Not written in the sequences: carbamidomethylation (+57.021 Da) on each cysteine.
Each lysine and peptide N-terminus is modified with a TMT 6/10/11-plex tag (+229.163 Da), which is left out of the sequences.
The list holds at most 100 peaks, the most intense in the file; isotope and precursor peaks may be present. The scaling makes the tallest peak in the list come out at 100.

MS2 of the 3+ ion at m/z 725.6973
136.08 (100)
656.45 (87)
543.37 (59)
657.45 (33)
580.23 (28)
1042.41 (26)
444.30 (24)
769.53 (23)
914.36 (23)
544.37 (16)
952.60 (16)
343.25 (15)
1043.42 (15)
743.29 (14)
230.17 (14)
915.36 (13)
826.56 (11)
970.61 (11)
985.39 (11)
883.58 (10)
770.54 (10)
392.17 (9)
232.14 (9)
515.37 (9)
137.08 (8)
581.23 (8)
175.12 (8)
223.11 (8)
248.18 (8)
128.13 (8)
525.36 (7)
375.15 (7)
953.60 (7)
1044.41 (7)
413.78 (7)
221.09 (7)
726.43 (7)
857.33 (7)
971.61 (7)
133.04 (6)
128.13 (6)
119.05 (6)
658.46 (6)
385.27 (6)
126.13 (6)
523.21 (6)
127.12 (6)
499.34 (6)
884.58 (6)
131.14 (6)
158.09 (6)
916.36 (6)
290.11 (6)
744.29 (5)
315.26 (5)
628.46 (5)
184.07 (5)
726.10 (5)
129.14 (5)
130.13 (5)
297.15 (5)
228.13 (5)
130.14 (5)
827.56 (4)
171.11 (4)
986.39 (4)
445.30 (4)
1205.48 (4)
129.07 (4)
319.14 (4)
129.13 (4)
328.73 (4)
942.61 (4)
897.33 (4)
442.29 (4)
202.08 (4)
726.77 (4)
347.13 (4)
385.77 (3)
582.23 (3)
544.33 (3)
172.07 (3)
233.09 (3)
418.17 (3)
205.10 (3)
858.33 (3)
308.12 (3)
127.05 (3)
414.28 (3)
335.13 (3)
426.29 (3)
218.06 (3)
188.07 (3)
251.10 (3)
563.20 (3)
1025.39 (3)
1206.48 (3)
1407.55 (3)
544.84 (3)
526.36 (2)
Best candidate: ITVIIGGSYGAGNYGMCGR [0.99]
Modifications: only the fixed ones
Chemical formula: C91[13C]4H152N25[15N]O28S2
Explained intensity: 90%
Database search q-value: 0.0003
Source protein: Methylcrotonoyl-CoA carboxylase beta chain, mitochondrial (Mccc2, Q3ULD5)
Residues: 437-455
Taxon: Mus musculus
Precursor neutral mass: 2174.070 Da
Fragment ions: y1 175.12, y2 232.14, y3 392.17, y4 523.21, y5 580.23, y6 743.29, y7 857.33, y8 914.36, y9 985.39, y10 1042.41, y11 1205.48, b1 343.25, b2 444.30, b3 543.37, b4 656.45, b5 769.53, b6 826.56, b7 883.58, b8 970.61, y1-NH3 158.09, y3-NH3 375.15, y5-NH3 563.20, y8-NH3 897.33, y10-NH3 1025.39, b2-H2O 426.29, b3-H2O 525.36, b8-H2O 952.60, a1 315.26, a3 515.37, a4 628.46, a8 942.61, int GA 129.07, int IG 171.11, int GN 172.07, int GGS-H2O 184.07, int GGS 202.08, int CG 218.06, int YG 221.09, int SY-CO 223.11, int IGG 228.13, int SY-H2O 233.09, int SY 251.10, int GSY-H2O 290.11, int GSY 308.12, int GNY 335.13, imm(C(cam)) 133.04, imm(Y) 136.08, cleaved tag 230.17, reporter ion 126.13, reporter ion 127.12, reporter ion 128.13, reporter ion 128.13, reporter ion 129.13, reporter ion 129.14, reporter ion 130.13, reporter ion 130.14, reporter ion 131.14, imm(Y) M+1 137.08, b2 M+1 445.30, b3-H2O M+1 526.36, b3 M+1 544.37, y5 M+1 581.23, b4 M+1 657.45, b4 M+2 658.46, y6 M+1 744.29, b5 M+1 770.54, b6 M+1 827.56, y7 M+1 858.33, b7 M+1 884.58, y8 M+1 915.36, y8 M+2 916.36, b8-H2O M+1 953.60, b8 M+1 971.61, y9 M+1 986.39, y10 M+1 1043.42, y10 M+2 1044.41, y11 M+1 1206.48

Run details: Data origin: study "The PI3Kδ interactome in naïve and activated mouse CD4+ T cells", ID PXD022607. Species sampled: Mus musculus. Conditions of this sample: material: CD4+ T cell blasts; extract: streptavidin affinity purification; mixed: p110δ-AviTag vs control pull-down, unstimulated vs TCR-stimulated. Proteins were digested with trypsin. Tandem mass spectra were obtained on Q Exactive Plus by means of HCD fragmentation.